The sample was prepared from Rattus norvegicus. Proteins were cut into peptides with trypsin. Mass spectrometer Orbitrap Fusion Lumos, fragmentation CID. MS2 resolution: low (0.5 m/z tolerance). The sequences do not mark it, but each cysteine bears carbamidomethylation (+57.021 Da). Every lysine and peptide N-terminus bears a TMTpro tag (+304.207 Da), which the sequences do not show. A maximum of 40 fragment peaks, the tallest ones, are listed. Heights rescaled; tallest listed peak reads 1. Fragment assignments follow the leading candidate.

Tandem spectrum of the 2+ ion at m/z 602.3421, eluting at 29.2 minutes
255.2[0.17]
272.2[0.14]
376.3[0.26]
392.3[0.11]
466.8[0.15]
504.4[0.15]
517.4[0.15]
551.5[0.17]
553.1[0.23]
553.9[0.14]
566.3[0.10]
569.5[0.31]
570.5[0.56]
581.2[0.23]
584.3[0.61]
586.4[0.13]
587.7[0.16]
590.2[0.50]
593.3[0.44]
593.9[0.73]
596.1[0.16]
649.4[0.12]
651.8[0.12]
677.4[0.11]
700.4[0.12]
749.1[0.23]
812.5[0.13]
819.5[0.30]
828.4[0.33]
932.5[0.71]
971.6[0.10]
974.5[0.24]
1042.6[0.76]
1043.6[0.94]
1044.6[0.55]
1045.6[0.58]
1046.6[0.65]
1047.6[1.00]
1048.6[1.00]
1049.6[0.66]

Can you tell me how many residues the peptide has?
8 residues long.

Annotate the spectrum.
272.2,y2 +PR
586.4,y5 +SNL
700.4,y6 +N
828.4,y7 +Q
376.3,b1 +A
504.4,b2 +Q
819.5,b5 +NSN
932.5,b6 +L
255.2,y2-17
590.2,a3
677.4,a4
593.3,prec-18(2+)

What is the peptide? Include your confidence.
AQNSNLPR
Probability: 99%

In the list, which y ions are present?
y2, y5, y6 and y7.

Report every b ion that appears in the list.
b1, b2, b5 and b6.